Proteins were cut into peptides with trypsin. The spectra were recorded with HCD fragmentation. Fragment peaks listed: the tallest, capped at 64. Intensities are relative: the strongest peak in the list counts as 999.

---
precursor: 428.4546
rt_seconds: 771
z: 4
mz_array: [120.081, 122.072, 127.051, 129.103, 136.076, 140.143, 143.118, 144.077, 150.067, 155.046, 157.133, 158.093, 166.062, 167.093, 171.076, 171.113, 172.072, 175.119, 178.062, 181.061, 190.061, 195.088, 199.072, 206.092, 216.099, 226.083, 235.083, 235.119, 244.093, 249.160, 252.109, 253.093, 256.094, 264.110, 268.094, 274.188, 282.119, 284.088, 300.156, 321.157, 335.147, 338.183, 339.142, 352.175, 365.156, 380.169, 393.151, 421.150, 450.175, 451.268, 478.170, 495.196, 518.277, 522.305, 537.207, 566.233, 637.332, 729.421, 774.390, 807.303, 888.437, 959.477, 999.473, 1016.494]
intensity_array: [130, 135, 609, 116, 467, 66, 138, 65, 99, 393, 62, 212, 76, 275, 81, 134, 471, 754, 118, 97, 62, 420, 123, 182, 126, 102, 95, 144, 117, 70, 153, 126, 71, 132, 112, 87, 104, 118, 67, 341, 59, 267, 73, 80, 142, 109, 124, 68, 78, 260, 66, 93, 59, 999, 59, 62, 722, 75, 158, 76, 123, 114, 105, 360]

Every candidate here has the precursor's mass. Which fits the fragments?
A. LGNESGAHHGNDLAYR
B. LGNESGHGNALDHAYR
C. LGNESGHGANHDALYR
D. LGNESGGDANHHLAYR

(C)

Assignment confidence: firm, 99%
Ion assignments: 136.08: imm Y | 143.12: a2 | 144.08: internal GN-28 | 158.09: y1-17 | 167.09: internal GH-28 | 171.11: b2 | 172.07: internal GN | 175.12: y1 | 195.09: internal GH | 216.10: internal NE-28 | 226.08: internal NE-18 | 244.09: internal NE | 252.11: internal NH | 253.09: internal HD | 264.11: internal SGH-18 | 282.12: internal SGH | 300.16: internal DAL | 321.16: y2-17 | 338.18: y2 | 339.14: internal SGHG | 380.17: internal HGAN | 451.27: y3 | 522.31: y4 | 637.33: y5 | 774.39: y6 | 888.44: y7 | 959.48: y8 | 999.47: y9-17 | 1016.49: y9